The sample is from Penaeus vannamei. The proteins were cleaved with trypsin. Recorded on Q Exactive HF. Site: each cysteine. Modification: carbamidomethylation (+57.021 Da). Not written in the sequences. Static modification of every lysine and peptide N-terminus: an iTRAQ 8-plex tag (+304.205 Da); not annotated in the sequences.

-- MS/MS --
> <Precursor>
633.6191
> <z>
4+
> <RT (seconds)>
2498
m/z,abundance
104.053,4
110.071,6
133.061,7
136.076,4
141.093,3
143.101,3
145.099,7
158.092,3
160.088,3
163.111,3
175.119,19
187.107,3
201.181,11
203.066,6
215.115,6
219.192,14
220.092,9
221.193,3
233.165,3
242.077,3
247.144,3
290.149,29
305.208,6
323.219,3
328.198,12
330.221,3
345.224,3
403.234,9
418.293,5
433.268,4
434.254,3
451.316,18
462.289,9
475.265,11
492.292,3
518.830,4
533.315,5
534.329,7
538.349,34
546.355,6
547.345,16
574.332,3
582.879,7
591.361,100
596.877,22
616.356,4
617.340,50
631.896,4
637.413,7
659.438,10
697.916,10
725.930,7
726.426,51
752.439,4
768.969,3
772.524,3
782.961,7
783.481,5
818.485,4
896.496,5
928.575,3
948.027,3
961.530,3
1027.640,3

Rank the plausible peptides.
* KADIGVAMGIAGSDVSK - confident

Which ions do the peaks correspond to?
451.316 y1 | 538.349 y2 | 637.413 y3 | 752.439 y4 | 896.496 y6 | 462.289 b3²⁺ | 518.830 b4²⁺ | 547.345 b5²⁺ | 596.877 b6²⁺ | 697.916 b8²⁺ | 726.426 b9²⁺ | 782.961 b10²⁺ | 818.485 b11²⁺ | 948.027 b14²⁺ | 475.265 y7-H2O²⁺ | 104.053 immonium M

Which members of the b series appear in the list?
b3, b4, b5, b6, b8, b9, b10, b11 and b14.

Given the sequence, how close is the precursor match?
Theoretical m/z = 633.6212, thus error = -3.3 ppm.